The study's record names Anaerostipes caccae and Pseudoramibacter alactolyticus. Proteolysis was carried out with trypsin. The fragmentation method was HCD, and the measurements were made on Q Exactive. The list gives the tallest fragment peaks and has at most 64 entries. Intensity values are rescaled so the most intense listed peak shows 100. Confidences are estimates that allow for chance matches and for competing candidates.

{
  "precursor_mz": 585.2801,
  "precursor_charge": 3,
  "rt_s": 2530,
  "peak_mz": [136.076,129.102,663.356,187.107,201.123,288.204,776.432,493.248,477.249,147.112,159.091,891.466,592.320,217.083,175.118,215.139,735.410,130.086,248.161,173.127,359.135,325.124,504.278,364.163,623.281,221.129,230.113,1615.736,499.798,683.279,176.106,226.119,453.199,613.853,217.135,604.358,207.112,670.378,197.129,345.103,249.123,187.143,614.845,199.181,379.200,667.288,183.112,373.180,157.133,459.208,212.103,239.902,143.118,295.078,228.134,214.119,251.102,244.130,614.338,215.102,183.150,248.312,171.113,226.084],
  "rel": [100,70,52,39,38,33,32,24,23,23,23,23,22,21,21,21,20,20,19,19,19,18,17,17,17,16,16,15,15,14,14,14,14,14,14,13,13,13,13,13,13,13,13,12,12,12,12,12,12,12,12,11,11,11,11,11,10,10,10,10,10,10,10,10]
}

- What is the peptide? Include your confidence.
  WGDVQNYDLAVNMTK (near certain)

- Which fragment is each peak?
  136.076 [immonium Y], 129.102 [y1-H2O+], 663.356 [y6+], 776.432 [y7+], 493.248 [y4+], 147.112 [y1+], 159.091 [immonium W], 891.466 [y8+], 592.320 [y5+], 130.086 [y1-NH3+], 248.161 [y2+], 359.135 [b3+], 683.279 [b6-NH3+], 379.200 [y3+]

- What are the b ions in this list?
  b3.

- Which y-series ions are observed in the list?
  y1, y2, y3, y4, y5, y6, y7 and y8.